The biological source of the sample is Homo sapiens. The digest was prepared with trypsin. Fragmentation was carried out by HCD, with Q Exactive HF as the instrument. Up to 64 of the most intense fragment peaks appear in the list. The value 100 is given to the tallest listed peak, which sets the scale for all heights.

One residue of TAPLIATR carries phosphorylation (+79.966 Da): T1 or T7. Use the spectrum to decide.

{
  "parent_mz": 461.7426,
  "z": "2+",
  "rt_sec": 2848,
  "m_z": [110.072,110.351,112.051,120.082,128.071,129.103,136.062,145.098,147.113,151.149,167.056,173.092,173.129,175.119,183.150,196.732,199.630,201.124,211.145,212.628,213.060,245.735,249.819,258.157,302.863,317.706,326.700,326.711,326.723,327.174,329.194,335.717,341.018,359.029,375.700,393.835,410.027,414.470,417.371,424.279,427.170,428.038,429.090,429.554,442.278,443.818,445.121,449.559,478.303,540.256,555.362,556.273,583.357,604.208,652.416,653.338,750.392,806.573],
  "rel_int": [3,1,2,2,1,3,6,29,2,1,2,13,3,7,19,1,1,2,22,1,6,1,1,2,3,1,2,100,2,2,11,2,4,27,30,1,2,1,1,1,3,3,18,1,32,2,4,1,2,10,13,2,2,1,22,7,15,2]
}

Result: site T7, TAPLIAT(+79.97)R. With the modification on T7 there is a fit to b2 at 173.092, y6++ at 375.700 and y6 at 750.392; with it on T1 there is not.

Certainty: almost certain, 99%
Peak annotations: 326.711 (y6-H3PO4++), 442.278 (y4-H3PO4), 375.700 (y6++), 145.098 (a2), 652.416 (y6-H3PO4), 211.145 (internal PL), 183.150 (internal PL-CO), 750.392 (y6), 555.362 (y5-H3PO4), 173.092 (b2), 329.194 (y3-H3PO4), 540.256 (y4), 653.338 (y5), 175.119 (y1), 427.170 (y3), 258.157 (y2-H3PO4), 327.174 (y5++), 478.303 (b5-H2O)